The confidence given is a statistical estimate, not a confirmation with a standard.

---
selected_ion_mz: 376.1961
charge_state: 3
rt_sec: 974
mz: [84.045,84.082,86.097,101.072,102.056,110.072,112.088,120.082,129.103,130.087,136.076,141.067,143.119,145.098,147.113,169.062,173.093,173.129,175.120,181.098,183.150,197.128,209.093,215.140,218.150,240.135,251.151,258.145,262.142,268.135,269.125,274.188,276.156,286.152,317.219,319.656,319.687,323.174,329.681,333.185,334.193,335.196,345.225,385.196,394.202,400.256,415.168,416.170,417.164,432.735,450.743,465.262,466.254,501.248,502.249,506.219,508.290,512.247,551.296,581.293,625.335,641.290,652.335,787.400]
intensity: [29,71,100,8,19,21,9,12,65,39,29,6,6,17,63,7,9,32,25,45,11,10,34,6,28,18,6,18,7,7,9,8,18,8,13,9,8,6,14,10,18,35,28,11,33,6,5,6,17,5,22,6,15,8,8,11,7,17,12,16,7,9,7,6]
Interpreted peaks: {"147.11": "y1", "276.16": "y2", "502.25": "y4", "329.68": "y5^2", "787.40": "y6", "394.20": "y6^2", "450.74": "y7^2", "333.19": "y8^3", "625.34": "b5", "129.10": "y1-H2O", "130.09": "y1-NH3", "258.15": "y2-H2O", "385.20": "y6-H2O^2", "209.09": "b2-H2O", "102.06": "a1", "512.25": "int. ERPE", "84.05": "E-H2O immonium", "84.08": "K-NH3 immonium", "86.10": "L/I immonium", "112.09": "R-NH3 immonium"}
Rank 1: EPIERPEEK (almost certain, 99%)
Modified residues: none
Molecular formula: C48H79N13O18
Mass error: -0.1 ppm
Cleavages seen: 7 of 8
Neutral mass: 1125.566 Da
Stretches of unproven order: P6-E7

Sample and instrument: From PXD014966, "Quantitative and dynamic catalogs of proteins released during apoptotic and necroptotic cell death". In terms of species, the sample is from Homo sapiens. The sample: time: 3 h; method: label-free. The peptides result from digestion with trypsin. Ions fragmented via HCD.